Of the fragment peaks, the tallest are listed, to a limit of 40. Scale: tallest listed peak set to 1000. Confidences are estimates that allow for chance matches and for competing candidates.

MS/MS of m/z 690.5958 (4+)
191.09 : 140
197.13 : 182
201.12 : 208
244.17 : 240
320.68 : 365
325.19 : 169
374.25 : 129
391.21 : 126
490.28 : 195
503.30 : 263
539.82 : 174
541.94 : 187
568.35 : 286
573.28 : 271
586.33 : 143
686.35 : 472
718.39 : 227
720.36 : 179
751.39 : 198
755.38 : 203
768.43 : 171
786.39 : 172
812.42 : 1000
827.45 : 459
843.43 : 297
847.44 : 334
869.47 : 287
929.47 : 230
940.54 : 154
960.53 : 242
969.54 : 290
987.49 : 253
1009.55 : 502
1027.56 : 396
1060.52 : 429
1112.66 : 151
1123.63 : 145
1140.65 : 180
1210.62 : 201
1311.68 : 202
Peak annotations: prec-17(4+) at 686.35; b18(2+) at 1060.52; y5(2+) at 320.68; b14(2+) at 843.43; b5 at 573.28; y4 at 503.30; b9 at 987.49; b16(2+) at 929.47; y6 at 755.38; b11-18 at 1210.62; y3 at 374.25
Top candidate: GRFPDLTAELQRWDTAFDHEKAR
Est. probability: 0.90
Elemental formula: C122H183N37O37
Monoisotopic mass: 2758.3576 Da
Precursor mass error: -1.3 ppm
Bonds covered: 8 of 22
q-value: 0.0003
Protein: DNA mismatch repair protein Msh6 (Msh6, P54276)
Order taken from the database: G1-D5, L6-E9, L10-D14, T15-A16, K21-R23

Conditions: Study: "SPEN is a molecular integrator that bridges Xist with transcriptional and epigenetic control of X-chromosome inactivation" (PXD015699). Taxon: Mus musculus. Sample details: material: nuclear extract; extract: GFP-trap immunoprecipitate. The proteins were cleaved with trypsin. Spectra from Q Exactive HF-X, fragmentation method HCD.